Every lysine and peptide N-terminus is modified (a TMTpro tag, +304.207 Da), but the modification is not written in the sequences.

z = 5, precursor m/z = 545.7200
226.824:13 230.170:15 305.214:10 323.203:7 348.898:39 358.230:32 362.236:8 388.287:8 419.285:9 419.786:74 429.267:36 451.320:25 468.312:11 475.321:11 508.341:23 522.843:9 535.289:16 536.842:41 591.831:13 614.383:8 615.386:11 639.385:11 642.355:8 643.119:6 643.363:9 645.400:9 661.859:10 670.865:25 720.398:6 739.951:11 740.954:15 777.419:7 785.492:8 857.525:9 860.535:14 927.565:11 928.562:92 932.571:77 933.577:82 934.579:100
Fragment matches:
451.320	y1 +K
508.341	y2 +G
645.400	y3 +H
323.203	y3++
535.289	y7++
591.831	y8++ +I
642.355	y9++ +T
670.865	y10++ +G
720.398	y11++ +V
777.419	y12++ +N
419.786	b2++ +TK
468.312	b3++ +P
536.842	b4++ +H
358.230	b4+++
429.267	b6+++ +VN
661.859	y10-H2O++
305.214	whole tag
Top candidate: TKPHVNVGTIGH(ox)VDHGK
Certainty: favoured

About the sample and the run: The peptides result from digestion with trypsin. Instrument: Orbitrap Fusion Lumos.